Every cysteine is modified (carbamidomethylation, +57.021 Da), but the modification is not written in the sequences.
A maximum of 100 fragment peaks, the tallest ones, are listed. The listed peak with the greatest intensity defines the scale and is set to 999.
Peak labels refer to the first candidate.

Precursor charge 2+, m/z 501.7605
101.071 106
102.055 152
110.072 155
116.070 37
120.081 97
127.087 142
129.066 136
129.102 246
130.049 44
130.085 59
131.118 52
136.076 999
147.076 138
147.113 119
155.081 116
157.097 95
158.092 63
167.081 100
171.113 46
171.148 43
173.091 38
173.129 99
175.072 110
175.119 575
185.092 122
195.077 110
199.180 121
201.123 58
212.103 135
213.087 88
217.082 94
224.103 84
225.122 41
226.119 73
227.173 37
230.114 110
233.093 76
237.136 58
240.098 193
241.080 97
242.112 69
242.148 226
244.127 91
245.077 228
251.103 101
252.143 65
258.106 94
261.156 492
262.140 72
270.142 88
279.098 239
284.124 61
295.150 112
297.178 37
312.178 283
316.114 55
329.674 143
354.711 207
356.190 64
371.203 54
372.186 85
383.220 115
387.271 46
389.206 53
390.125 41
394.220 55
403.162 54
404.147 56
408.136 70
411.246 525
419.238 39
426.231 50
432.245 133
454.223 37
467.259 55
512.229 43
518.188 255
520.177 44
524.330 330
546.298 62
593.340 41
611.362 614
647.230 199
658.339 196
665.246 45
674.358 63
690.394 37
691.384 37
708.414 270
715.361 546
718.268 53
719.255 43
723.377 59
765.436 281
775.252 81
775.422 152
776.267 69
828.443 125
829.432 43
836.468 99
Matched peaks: y1 (147.11) | y2 (262.14) | y4 (432.25) | y6 (658.34) | y6^2 (329.67) | y7 (715.36) | y8 (828.44) | b2 (175.07) | y1-18 (129.10) | y1-17 (130.09) | y2-18 (244.13) | b3-18 (270.14) | a2 (147.08) | imm. E (102.06)
Matches:
1. SSLGPEGLDK	90%
Modifications: none | Chemical formula: C42H71N11O17 | Theoretical neutral mass: 1001.5029 Da | Error: +3.5 ppm | Share of listed intensity explained: 17% | Backbone bonds with an ion: 6 of 9 | Residues the ladder does not order: P5-E6, G7-L8
Probable second peptide in the scan: QEYDEAGPSIVHR [z=3] - y1 (175.12) | b2 (258.11) | y2 (312.18) | y3 (411.25) | y4 (524.33) | y5 (611.36) | y6 (708.41) | y7 (765.44) | y8 (836.47)

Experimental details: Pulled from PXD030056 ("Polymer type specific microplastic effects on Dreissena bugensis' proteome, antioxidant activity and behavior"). Sampled organism(s): Dreissena rostriformis bugensis. Proteins were subjected to digestion with trypsin. Measured on Q Exactive HF-X.